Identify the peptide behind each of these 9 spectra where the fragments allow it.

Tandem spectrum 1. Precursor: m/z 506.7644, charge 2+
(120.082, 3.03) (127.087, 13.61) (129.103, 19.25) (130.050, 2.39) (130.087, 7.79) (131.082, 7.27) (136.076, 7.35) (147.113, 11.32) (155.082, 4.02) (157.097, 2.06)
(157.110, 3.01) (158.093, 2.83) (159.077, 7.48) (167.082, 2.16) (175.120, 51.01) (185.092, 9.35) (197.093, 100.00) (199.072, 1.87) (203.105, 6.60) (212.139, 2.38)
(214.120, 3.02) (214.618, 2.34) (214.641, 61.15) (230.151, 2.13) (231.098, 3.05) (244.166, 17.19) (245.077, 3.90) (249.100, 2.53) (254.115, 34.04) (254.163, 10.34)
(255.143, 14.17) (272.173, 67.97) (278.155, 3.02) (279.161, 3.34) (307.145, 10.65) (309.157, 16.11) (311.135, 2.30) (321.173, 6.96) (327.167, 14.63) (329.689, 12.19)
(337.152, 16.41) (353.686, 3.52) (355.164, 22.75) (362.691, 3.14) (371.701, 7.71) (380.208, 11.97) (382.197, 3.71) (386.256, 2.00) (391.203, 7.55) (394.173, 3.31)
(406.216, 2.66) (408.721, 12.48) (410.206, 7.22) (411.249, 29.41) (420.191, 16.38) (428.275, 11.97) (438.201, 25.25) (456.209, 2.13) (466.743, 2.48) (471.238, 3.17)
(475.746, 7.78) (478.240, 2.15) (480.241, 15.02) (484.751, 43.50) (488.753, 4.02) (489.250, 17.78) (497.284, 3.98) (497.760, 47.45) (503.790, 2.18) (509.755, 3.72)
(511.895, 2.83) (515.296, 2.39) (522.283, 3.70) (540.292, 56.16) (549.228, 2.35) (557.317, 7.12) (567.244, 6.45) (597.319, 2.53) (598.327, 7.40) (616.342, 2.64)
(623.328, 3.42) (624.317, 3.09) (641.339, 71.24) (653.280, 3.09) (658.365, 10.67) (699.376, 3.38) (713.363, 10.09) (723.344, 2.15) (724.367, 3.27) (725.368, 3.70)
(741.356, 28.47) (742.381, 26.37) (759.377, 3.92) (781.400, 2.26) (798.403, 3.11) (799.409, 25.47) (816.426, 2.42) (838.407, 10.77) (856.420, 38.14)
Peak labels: 175.120 [y1 +R]; 272.173 [y2 +P]; 428.275 [y3 +R]; 557.317 [y4 +E]; 279.161 [y4 2+]; 658.365 [y5 +T]; 329.689 [y5 2+]; 380.208 [y6 2+ +T]; 816.426 [y7 +G]; 408.721 [y7 2+]; 197.093 [b2 +VN(-nh3)]; 254.115 [b3 +G]; 355.164 [b4 +T]; 456.209 [b5 +T]; 741.356 [b7 +ER]; 838.407 [b8 +P]; 157.110 [y1-H2O]; 158.093 [y1-NH3]; 254.163 [y2-H2O]; 255.143 [y2-NH3]; 411.249 [y3-NH3]; 540.292 [y4-NH3]; 641.339 [y5-NH3]; 321.173 [y5-NH3 2+]; 742.381 [y6-NH3]; 371.701 [y6-NH3 2+]; 799.409 [y7-NH3]; 337.152 [b4-H2O]; 438.201 [b5-H2O]; 567.244 [b6-H2O]; 723.344 [b7-H2O]; 327.167 [a4]; 713.363 [a7]; 497.760 [precursor-H2O 2+]; 131.082 [internal-GT-CO]; 159.077 [internal-GT]; 185.092 [internal-TT-H2O]; 203.105 [internal-TT]; 231.098 [internal-TE]
Sequences that fit:
1. VN(-nh3)GTTERPR	70%
Neutral mass: 1011.514 Da

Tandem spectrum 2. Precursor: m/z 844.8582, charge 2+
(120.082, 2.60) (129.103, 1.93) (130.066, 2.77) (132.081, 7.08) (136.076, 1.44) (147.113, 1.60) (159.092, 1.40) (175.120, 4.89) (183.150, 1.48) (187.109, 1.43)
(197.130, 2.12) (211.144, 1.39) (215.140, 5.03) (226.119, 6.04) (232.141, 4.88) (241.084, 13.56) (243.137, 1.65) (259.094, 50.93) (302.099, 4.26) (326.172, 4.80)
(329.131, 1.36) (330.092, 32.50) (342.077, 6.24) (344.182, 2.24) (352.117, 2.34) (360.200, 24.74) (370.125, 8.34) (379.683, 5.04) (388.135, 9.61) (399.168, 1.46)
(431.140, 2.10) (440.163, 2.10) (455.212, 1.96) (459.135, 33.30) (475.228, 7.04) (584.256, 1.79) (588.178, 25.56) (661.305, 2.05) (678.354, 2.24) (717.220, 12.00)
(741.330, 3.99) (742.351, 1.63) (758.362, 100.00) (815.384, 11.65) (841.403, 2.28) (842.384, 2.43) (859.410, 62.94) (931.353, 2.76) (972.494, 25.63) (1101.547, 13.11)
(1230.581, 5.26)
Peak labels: 175.120 [y1 +R]; 232.141 [y2 +G]; 360.200 [y3 +Q]; 475.228 [y4 +D]; 661.305 [y5 +W]; 758.362 [y6 +P]; 379.683 [y6 2+]; 859.410 [y7 +T]; 972.494 [y8 +I]; 1230.581 [y10 +EE]; 330.092 [b2 +C(pyrocam)W]; 459.135 [b3 +E]; 588.178 [b4 +E]; 717.220 [b5 +E]; 931.353 [b7 +IT]; 741.330 [y6-NH3]; 841.403 [y7-H2O]; 842.384 [y7-NH3]; 302.099 [a2]; 431.140 [a3]; 197.130 [internal-IT-H2O]; 215.140 [internal-IT]; 241.084 [internal-EE-H2O]; 243.137 [internal-EI]; 259.094 [internal-EE]; 326.172 [internal-EIT-H2O]; 344.182 [internal-EIT]; 370.125 [internal-EEE-H2O]; 388.135 [internal-EEE]; 399.168 [internal-PWD]; 159.092 [imm W]
Sequences that fit:
1. C(pyrocam)WEEEITPWDQGR	75%
Neutral mass: 1687.702 Da

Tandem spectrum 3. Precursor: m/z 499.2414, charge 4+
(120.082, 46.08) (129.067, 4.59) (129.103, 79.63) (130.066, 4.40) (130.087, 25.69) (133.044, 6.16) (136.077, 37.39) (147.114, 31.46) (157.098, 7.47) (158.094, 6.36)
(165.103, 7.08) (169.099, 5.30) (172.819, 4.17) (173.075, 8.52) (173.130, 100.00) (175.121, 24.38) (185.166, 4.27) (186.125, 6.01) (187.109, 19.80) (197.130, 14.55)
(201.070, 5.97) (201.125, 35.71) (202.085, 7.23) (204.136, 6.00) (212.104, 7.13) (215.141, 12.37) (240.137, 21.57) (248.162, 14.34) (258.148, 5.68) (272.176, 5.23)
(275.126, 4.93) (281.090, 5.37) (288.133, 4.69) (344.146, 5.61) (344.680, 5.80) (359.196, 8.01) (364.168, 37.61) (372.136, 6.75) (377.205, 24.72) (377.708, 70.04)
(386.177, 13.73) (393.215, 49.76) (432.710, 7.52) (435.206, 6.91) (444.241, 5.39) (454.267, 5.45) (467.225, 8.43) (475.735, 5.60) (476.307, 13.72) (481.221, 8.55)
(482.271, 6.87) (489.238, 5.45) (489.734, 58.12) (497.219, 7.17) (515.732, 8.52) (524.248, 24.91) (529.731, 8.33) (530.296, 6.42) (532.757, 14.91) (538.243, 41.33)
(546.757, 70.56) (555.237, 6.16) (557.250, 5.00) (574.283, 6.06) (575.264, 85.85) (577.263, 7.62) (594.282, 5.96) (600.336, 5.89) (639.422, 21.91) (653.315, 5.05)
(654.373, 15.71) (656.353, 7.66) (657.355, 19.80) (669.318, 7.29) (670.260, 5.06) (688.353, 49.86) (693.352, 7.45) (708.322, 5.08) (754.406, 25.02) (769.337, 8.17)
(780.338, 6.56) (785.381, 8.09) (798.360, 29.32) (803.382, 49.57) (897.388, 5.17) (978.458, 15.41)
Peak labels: 147.114 [y1 +K]; 204.136 [y2 +G]; 364.168 [y3 +C(cam)]; 435.206 [y4 +A]; 575.264 [y6 +GT(-h2o)]; 288.133 [y6 2+]; 688.353 [y7 +L]; 344.680 [y7 2+]; 803.382 [y8 +D]; 594.282 [y12 2+]; 157.098 [b2 +VG]; 693.352 [b6]; 432.710 [b8 2+ +NG]; 978.458 [b9 +N]; 489.734 [b9 2+]; 546.757 [b10 2+ +N]; 130.087 [y1-NH3]; 186.125 [y2-H2O]; 187.109 [y2-NH3]; 557.250 [y6-H2O]; 481.221 [b9-NH3 2+]; 538.243 [b10-NH3 2+]; 129.103 [a2]; 212.104 [internal-GT(-h2o)A]; 275.126 [internal-HH]; 372.136 [internal-GT(-h2o)AC(cam)]; 133.044 [imm C(cam)]; 136.077 [imm Y]
Sequences that fit:
1. VGVHHYNGNNVDLGT(-h2o)AC(cam)GK	85%
Modified residues: dehydration on T15 and carbamidomethylation on C17; Calculated mass: 1992.9224 Da; Neutral mass: 1992.936 Da

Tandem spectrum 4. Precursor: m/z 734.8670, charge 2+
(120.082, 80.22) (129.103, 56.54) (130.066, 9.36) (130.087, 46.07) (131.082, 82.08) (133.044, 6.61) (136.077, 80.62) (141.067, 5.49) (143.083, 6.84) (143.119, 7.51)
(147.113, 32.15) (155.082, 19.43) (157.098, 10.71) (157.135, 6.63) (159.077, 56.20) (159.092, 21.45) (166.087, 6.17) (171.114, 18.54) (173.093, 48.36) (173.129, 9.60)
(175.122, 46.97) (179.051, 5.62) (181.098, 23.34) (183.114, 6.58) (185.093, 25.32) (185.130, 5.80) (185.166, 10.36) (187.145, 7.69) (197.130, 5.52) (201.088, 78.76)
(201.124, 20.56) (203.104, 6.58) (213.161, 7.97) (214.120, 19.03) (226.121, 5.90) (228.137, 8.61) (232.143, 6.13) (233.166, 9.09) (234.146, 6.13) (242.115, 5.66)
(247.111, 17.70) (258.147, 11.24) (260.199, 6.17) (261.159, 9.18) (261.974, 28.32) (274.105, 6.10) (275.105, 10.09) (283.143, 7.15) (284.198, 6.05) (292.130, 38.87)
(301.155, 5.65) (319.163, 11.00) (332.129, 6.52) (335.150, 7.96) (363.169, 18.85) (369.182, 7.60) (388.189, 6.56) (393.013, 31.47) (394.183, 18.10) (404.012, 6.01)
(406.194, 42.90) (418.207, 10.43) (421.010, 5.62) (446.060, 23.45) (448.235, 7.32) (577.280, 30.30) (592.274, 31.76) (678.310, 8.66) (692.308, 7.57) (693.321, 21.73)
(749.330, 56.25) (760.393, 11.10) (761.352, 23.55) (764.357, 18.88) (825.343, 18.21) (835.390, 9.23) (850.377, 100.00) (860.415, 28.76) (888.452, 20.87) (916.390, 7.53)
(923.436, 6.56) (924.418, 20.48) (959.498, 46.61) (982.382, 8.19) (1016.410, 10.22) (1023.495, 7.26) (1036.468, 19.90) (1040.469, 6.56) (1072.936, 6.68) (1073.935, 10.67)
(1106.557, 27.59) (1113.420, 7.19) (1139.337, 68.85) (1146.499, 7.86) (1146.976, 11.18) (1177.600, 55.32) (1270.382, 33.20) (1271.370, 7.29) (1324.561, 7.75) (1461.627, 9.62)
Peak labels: 175.122 [y1 +R]; 418.207 [y3 +QS(fo)]; 760.393 [y6 +TLQ]; 888.452 [y7 +Q]; 959.498 [y8 +A]; 1106.557 [y9 +F]; 1177.600 [y10 +A]; 292.130 [b2 +YQ]; 363.169 [b3 +A]; 275.105 [b2-NH3]; 692.308 [b6-NH3]; 120.082 [imm F]; 136.077 [imm Y]
Sequences that fit:
1. YQAFAQTLQQS(fo)R	85%
Modified residues: formylation on S11; Calculated mass: 1467.7106 Da; Neutral mass: 1467.719 Da

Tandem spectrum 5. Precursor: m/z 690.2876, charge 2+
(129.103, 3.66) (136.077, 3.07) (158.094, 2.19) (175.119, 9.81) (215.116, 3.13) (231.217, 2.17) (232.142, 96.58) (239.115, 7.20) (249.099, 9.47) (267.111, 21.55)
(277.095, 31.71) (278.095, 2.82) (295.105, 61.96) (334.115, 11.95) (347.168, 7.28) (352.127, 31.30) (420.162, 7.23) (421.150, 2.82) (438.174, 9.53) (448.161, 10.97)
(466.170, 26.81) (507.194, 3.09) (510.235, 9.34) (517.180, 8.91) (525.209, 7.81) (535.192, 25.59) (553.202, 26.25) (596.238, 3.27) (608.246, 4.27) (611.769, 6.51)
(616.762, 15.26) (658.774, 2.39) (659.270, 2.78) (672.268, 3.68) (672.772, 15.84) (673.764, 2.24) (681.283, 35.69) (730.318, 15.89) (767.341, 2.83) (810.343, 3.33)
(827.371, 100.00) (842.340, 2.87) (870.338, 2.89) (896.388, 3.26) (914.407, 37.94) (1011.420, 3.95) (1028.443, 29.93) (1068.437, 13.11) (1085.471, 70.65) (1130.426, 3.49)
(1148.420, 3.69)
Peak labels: 175.119 [y1 +R]; 232.142 [y2 +G]; 347.168 [y3 +D]; 510.235 [y4 +Y]; 730.318 [y6 +GY]; 827.371 [y7 +P]; 914.407 [y8 +S]; 1028.443 [y9 +N]; 1085.471 [y10 +G]; 611.769 [y11 2+ +H]; 295.105 [b2 +(fo)-EH]; 352.127 [b3 +G]; 466.170 [b4 +N]; 553.202 [b5 +S]; 870.338 [b8 +PGY]; 1148.420 [b10 +YD]; 158.094 [y1-NH3]; 215.116 [y2-NH3]; 810.343 [y7-NH3]; 896.388 [y8-H2O]; 1011.420 [y9-NH3]; 1068.437 [y10-NH3]; 277.095 [b2-H2O]; 334.115 [b3-H2O]; 448.161 [b4-H2O]; 535.192 [b5-H2O]; 1130.426 [b10-H2O]; 267.111 [a2]; 438.174 [a4]; 525.209 [a5]; 842.340 [a8]; 681.283 [precursor-H2O 2+]; 596.238 [internal-PGYYD]; 136.077 [imm Y]
Sequences that fit:
1. (fo)-EHGNSPGYYDGR	90%
Modified residues: formylation on the N-terminus; Calculated mass: 1378.5538 Da; Source protein: Ribulose bisphosphate carboxylase small subunit 1A, chloroplastic (RBCS-1A, P10795); Neutral mass: 1378.561 Da

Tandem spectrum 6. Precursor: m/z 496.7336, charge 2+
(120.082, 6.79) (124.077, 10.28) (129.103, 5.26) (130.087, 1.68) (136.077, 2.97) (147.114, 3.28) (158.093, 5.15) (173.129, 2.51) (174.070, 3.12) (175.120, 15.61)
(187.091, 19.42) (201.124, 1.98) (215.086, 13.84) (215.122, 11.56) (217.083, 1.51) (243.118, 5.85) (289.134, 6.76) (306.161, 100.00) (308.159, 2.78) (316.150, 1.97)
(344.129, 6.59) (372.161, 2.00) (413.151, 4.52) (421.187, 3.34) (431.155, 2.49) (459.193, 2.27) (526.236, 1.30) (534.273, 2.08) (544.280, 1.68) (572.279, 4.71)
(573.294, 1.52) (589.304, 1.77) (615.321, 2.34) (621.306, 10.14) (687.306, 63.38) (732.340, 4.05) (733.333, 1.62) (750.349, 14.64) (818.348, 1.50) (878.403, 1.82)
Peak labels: no assignments
Sequences that fit: no confident match
Neutral mass: 991.453 Da

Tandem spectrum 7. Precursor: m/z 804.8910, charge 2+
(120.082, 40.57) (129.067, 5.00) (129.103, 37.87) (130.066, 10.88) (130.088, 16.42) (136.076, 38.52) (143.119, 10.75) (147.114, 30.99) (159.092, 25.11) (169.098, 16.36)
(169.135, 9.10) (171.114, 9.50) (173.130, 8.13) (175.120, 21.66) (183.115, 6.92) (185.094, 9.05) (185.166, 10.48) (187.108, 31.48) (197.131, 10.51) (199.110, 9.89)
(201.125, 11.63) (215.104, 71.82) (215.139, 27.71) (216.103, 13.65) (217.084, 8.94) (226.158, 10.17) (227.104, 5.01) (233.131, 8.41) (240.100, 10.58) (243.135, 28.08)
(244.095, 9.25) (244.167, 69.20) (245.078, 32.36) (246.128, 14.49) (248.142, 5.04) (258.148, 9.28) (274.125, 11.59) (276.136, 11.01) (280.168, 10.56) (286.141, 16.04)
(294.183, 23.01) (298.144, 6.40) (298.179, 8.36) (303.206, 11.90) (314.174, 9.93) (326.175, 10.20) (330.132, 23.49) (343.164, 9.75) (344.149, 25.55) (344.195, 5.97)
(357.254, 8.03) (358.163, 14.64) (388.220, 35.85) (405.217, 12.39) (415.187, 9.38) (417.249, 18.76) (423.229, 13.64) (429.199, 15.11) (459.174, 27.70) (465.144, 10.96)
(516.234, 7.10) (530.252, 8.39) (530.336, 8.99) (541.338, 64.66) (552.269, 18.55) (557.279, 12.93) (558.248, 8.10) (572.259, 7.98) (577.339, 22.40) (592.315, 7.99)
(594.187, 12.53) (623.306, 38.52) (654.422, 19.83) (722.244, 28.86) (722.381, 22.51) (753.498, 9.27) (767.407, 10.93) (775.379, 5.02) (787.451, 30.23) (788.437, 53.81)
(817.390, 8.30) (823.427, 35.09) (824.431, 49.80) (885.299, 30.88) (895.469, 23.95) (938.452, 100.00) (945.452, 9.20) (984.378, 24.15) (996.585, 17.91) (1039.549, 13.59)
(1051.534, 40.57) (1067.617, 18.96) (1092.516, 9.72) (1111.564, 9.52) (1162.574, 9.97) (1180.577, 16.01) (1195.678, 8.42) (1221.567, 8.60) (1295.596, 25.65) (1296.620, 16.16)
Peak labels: 147.114 [y1 +K]; 294.183 [y2 +F]; 423.229 [y3 +E]; 552.269 [y4 +E]; 623.306 [y5 +A]; 722.381 [y6 +V]; 823.427 [y7 +T]; 938.452 [y8 +N(deam)]; 1051.534 [y9 +L]; 1180.577 [y10 +E]; 1295.596 [y11 +D]; 215.104 [b2 +VD]; 314.174 [b3 +V]; 429.199 [b4 +D]; 558.248 [b5 +E]; 129.103 [y1-H2O]; 130.088 [y1-NH3]; 405.217 [y3-H2O]; 1162.574 [y10-H2O]; 187.108 [a2]; 530.252 [a5]; 330.132 [internal-DVD]; 344.149 [internal-VDE]; 358.163 [internal-DEL]; 459.174 [internal-DVDE]; 120.082 [imm F]
Sequences that fit:
1. VDVDELN(deam)TVAEEFK	99%
Modified residues: deamidation on N7; Calculated mass: 1607.7566 Da; Source protein: Thioredoxin H3 (TRX3, Q42403); Neutral mass: 1607.767 Da

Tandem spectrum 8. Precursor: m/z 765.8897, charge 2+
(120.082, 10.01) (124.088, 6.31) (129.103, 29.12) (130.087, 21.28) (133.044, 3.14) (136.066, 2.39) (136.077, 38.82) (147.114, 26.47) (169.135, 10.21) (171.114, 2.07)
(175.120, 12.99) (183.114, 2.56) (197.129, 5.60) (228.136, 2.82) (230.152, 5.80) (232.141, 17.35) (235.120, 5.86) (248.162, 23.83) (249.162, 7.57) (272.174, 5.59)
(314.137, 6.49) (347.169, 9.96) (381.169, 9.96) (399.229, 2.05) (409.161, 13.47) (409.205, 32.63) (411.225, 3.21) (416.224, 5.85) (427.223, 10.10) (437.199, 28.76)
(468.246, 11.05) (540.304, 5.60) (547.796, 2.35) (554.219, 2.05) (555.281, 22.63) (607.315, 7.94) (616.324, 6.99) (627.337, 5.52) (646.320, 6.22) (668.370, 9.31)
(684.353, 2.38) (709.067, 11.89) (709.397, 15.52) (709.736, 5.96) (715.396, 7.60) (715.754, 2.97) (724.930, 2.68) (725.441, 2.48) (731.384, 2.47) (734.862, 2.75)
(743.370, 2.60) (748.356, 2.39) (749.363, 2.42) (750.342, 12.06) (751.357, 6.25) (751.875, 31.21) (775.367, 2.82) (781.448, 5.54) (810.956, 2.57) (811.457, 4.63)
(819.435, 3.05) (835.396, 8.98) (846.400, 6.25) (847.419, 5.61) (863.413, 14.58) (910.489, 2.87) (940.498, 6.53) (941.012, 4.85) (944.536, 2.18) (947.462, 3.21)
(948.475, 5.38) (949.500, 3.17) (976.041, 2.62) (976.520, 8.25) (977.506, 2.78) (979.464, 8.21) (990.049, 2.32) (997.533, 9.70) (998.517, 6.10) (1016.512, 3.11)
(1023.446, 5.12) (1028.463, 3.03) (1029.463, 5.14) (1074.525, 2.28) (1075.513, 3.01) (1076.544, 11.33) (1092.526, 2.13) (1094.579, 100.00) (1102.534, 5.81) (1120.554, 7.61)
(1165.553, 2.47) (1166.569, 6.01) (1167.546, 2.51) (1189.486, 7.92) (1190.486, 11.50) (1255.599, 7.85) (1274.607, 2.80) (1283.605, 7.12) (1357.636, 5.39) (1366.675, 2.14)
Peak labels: no assignments
Sequences that fit: no reliable match
Neutral mass: 1529.765 Da

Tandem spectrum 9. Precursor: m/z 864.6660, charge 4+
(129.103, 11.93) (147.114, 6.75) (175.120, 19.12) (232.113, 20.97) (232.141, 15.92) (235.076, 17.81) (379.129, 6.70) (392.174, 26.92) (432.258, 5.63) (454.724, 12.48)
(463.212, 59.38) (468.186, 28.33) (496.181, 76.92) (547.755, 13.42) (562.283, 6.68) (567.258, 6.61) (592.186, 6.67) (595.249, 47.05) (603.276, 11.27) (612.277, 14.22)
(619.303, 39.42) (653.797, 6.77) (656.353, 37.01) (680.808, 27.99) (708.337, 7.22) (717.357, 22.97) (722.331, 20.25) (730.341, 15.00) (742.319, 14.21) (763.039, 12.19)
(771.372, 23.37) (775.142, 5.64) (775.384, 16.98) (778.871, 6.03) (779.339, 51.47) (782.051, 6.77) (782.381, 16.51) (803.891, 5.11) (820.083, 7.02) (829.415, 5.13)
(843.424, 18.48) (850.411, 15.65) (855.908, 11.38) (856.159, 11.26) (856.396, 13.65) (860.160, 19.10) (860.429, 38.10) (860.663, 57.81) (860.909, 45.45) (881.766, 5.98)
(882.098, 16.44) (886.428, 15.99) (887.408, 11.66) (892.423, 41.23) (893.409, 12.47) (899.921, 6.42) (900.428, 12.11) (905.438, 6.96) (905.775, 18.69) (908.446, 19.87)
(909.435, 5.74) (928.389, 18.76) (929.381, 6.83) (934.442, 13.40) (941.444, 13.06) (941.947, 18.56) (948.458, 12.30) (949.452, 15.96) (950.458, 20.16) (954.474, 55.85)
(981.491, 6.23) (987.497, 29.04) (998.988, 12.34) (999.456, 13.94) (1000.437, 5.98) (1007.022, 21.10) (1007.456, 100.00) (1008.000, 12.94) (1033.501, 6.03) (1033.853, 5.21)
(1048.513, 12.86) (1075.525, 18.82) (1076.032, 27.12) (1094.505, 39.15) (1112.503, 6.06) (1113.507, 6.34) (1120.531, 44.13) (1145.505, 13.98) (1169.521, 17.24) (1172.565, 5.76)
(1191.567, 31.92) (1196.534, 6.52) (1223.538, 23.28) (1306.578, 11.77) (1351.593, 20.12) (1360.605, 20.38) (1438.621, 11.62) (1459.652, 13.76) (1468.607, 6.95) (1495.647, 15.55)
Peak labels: 175.120 [y1 +R]; 432.258 [y4 +GSI]; 656.353 [y6 +SH]; 771.372 [y7 +D]; 908.446 [y8 +H]; 454.724 [y8 2+]; 1094.505 [y10 +GE]; 547.755 [y10 2+]; 1223.538 [y11 +E]; 612.277 [y11 2+]; 1360.605 [y12 +H]; 680.808 [y12 2+]; 1459.652 [y13 +V]; 730.341 [y13 2+]; 829.415 [y15 2+ +VV]; 886.428 [y16 2+ +N]; 950.458 [y17 2+ +Q]; 1075.525 [y19 2+ +HI]; 717.357 [y19 3+]; 763.039 [y20 3+ +H]; 1172.565 [y21 2+ +G]; 782.051 [y21 3+]; 843.424 [y23 3+ +AI]; 881.766 [y24 3+ +D]; 905.438 [y25 3+ +A]; 954.474 [y26 3+ +F]; 987.497 [y27 3+ +V]; 496.181 [b4]; 595.249 [b5 +V]; 742.319 [b6 +F]; 928.389 [b8 +AD]; 1112.503 [b10 +AI]; 1169.521 [b11 +G]; 1306.578 [b12 +H]; 653.797 [b12 2+]; 722.331 [b13 2+ +H]; 778.871 [b14 2+ +I]; 899.921 [b16 2+ +QN]; 949.452 [b17 2+ +V]; 998.988 [b18 2+ +V]; 1048.513 [b19 2+ +V]; 603.276 [y11-H2O 2+]; 941.444 [y17-H2O 2+]; 941.947 [y17-NH3 2+]; 468.186 [a4]; 567.258 [a5]; 860.160 [precursor-H2O 4+]; 782.381 [y21 3+ M+1]; 882.098 [y24 3+ M+1]; 900.428 [b16 2+ M+1]; 905.775 [y25 3+ M+1]; 1076.032 [y19 2+ M+1]; 1113.507 [b10 M+1]
Sequences that fit:
1. S(fo)ENHVFADAIGHHIQNVVVHEGEHDSHGSIR	70%
2. (fo)-SENHVFADAIGHHIQNVVVHEGEHDSHGSIR	15%
These differ only in where the modification sits.
Source protein: AT4G23670 protein (At4g23670, Q9SUR0); Neutral mass: 3454.635 Da

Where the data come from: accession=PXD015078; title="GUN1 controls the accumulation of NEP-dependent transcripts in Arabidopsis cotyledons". Sample origin: Arabidopsis thaliana. Protein digestion was performed with trypsin. Measurements were performed with Q Exactive as the instrument.